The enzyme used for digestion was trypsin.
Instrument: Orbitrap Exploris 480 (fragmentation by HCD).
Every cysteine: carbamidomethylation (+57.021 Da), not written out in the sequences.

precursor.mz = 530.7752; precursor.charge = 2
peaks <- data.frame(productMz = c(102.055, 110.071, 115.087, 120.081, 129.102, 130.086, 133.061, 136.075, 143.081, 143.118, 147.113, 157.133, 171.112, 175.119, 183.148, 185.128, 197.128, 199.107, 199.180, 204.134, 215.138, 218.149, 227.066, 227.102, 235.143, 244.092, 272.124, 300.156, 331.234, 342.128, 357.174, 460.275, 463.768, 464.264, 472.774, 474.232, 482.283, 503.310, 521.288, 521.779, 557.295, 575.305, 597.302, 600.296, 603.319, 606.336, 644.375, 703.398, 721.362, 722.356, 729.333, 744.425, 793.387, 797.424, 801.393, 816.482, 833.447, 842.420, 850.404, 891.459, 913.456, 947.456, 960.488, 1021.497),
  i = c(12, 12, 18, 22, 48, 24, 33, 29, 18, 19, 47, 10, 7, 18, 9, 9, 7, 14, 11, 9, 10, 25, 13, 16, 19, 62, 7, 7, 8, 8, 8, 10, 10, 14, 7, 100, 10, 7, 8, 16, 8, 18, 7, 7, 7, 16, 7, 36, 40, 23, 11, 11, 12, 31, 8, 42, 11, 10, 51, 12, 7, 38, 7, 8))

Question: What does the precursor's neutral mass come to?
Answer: 1059.536 Da, where the mass equals 2 times (m/z − 1.00728).

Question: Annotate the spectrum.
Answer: 474.232 y8++, 850.404 y7, 721.362 y6, 947.456 y8, 120.081 Imm-F, 175.119 y1, 606.336 y5, 102.055 Imm-E, 183.148 a2, 342.128 int PED

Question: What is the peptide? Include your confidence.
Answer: IPEDFNIGR - 0.98

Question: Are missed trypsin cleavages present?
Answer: There are none.

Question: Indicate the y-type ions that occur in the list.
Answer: y1, y5, y6, y7 and y8.

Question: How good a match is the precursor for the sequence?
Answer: Computed m/z 530.7747, giving +0.9 ppm error.